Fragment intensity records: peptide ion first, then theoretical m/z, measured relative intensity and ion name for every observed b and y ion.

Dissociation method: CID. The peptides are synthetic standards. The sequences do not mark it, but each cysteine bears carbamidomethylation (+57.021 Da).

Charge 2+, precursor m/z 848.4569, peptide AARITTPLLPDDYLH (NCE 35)
269.161;0.02 <y2>|299.183;0.01 <b3>|432.224;0.05 <y3>|469.295;0.01 <b9++>|513.314;0.02 <b5>|547.251;0.09 <y4>
614.362;0.11 <b6>|662.278;0.01 <y5>|714.380;0.04 <b13++>|759.331;0.69 <y6>|770.922;0.02 <b14++>|777.420;0.02 <y13++>
812.938;0.02 <y14++>|824.499;0.12 <b8>|872.415;0.08 <y7>|937.583;1.00 <b9>|1034.636;0.01 <b10>|1082.552;0.17 <y9>
1149.663;0.15 <b11>|1183.599;0.03 <y10>|1264.690;0.17 <b12>|1284.647;0.02 <y11>|1397.731;0.02 <y12>|1427.753;0.10 <b13>
1540.837;0.43 <b14>

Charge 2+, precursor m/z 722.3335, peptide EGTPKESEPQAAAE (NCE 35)
219.098;0.05 <y2>|288.119;0.02 <b3>|290.135;0.03 <y3>|361.172;0.03 <y4>|478.222;0.02 <b9++>|489.230;0.01 <y5>
513.267;0.05 <b5>|542.251;0.05 <b10++>|577.770;0.17 <b11++>|578.778;0.28 <y11++>|586.283;0.58 <y6>|613.288;0.83 <b12++>
629.302;0.02 <y12++>|642.309;0.11 <b6>|648.807;1.00 <b13++>|657.812;0.23 <y13++>|729.341;0.03 <b7>|802.358;0.03 <y8>
858.384;0.41 <b8>|931.400;0.02 <y9>|955.437;0.01 <b9>|1083.495;0.07 <b10>|1154.532;0.14 <b11>|1156.548;0.08 <y11>
1225.570;0.14 <b12>

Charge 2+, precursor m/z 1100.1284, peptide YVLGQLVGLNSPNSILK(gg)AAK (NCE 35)
376.223;0.03 <b3>|433.245;0.02 <b4>|531.325;0.09 <y4>|561.303;0.05 <b5>|644.409;0.11 <y5>|674.387;0.11 <b6>
713.904;0.02 <y13++>|757.493;0.05 <y6>|763.438;0.02 <y14++>|773.456;0.14 <b7>|819.981;0.03 <y15++>|830.477;0.08 <b8>
844.525;0.08 <y7>|884.010;0.02 <y16++>|912.521;0.14 <y17++>|943.561;0.16 <b9>|958.568;0.03 <y8>|969.063;0.11 <y18++>
991.557;0.01 <b18++>|1018.597;0.04 <y19++>|1027.076;0.03 <b19++>|1055.621;0.36 <y9>|1057.604;0.13 <b10>|1142.653;0.38 <y10>
1144.636;0.10 <b11>|1241.689;0.01 <b12>|1256.696;0.62 <y11>|1355.732;0.02 <b13>|1369.780;0.16 <y12>|1426.801;1.00 <y13>
1442.764;0.01 <b14>|1525.870;0.29 <y14>|1555.848;0.02 <b15>|1638.954;0.11 <y15>|1668.932;0.02 <b16>|1911.070;0.06 <b17>
1982.107;0.02 <b18>